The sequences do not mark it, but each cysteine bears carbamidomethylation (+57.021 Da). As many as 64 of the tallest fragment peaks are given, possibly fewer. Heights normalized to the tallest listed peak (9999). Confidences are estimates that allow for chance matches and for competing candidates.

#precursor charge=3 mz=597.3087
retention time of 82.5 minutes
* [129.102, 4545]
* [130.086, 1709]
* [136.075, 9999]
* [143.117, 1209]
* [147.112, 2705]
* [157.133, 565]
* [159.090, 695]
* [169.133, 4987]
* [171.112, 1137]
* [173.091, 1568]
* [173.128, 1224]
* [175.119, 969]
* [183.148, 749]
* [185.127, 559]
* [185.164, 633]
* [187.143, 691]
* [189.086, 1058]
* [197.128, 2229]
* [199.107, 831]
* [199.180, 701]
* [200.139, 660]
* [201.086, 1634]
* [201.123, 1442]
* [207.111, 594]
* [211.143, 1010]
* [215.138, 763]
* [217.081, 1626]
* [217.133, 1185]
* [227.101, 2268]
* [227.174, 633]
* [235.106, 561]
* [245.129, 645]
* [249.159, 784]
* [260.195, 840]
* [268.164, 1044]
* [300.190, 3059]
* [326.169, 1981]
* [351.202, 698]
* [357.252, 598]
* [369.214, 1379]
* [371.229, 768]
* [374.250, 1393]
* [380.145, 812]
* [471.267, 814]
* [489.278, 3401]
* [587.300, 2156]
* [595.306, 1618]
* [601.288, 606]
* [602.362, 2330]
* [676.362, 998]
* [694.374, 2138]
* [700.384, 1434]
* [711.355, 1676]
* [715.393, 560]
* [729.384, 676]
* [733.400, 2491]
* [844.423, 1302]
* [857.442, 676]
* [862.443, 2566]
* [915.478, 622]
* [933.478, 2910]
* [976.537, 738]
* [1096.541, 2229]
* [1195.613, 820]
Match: PVATPEVYAQ(deam)MIDRAK (70%) or PVATPEVYAQ(deam)MLDRAK (25%)
Fragment matches for the first candidate: 129.102 is y1-H2O | 130.086 is y1-NH3 | 136.075 is imm(Y) | 143.117 is VA-CO internal | 147.112 is y1 | 169.133 is a2 | 171.112 is VA internal | 173.091 is AT internal | 197.128 is b2 | 199.107 is TP internal | 200.139 is y2-H2O | 201.086 is AQ(deam) internal | 201.123 is y2-NH3 | 207.111 is YA-CO internal | 227.101 is PE internal | 235.106 is YA internal | 245.129 is MI internal | 268.164 is b3 | 326.169 is PEV internal | 351.202 is b4-H2O | 369.214 is b4 | 374.250 is y3 | 471.267 is y4-H2O | 489.278 is y4 | 595.306 is b6 | 602.362 is y5 | 676.362 is b7-H2O | 694.374 is b7 | 711.355 is y12++ | 715.393 is y6-H2O | 733.400 is y6 | 857.442 is b8 | 862.443 is y7 | 933.478 is y8 | 1096.541 is y9 | 1195.613 is y10

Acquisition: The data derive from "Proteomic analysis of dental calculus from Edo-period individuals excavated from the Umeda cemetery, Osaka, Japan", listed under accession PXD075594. Palaeoproteomic analysis of dental calculus from premodern commoners buried in an urban cemetery, used to identify dietary proteins and assess the accessibility of food items. Calculus from each individual was extracted separately, and EDTA and pellet fractions were analysed by LC-MS/MS alongside bone collagen stable isotope analysis. Experimental condition: organism: Homo sapiens; material: dental calculus (archaeological). Protease used: trypsin. Spectra from Q Exactive Plus, fragmentation method HCD.